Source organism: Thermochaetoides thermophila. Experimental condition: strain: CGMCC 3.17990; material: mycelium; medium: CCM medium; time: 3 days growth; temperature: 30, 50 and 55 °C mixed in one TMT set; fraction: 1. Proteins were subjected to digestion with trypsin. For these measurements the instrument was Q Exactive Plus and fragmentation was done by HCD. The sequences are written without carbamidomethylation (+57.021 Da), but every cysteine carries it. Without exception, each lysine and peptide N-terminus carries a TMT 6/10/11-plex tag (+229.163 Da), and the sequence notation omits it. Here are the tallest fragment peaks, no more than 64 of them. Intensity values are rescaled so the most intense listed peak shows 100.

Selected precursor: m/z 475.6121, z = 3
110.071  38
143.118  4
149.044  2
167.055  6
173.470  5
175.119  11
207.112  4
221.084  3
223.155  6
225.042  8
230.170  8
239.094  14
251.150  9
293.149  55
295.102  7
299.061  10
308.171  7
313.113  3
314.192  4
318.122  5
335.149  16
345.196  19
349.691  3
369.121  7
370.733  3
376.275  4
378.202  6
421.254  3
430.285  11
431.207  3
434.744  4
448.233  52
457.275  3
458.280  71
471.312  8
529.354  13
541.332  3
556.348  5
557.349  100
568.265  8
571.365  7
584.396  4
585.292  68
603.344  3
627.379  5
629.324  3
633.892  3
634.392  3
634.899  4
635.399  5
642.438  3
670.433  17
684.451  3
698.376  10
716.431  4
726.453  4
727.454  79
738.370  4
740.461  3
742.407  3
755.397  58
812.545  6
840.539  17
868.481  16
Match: DLVIGIHLCR
Chance of being right: 99%
Modifications: only the fixed ones
Elemental formula: C60[13C]4H110N17[15N]O16S
Explained intensity: 82%
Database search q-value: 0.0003
Protein: Cobalamin-independent methionine synthase MetE C-terminal/archaeal domain-containing protein (CTHT_0019270, G0S313)
Position in protein: 243-252
Neutral mass: 1423.814 Da
Annotation: 110.071 -> imm. H; 175.119 -> y1; 223.155 -> internal-IH-CO; 230.170 -> tag ion; 251.150 -> internal-IH; 293.149 -> y4++; 308.171 -> internal-GIH; 318.122 -> y2-NH3; 335.149 -> y2; 345.196 -> b1; 349.691 -> y5++; 378.202 -> y6++; 421.254 -> internal-IGIH; 430.285 -> a2; 431.207 -> y3-NH3; 434.744 -> y7++; 448.233 -> y3; 458.280 -> b2; 529.354 -> a3; 557.349 -> b3; 568.265 -> y4-NH3; 585.292 -> y4; 642.438 -> a4; 670.433 -> b4; 698.376 -> y5; 727.454 -> b5; 738.370 -> y6-NH3; 755.397 -> y6; 812.545 -> a6; 840.539 -> b6; 868.481 -> y7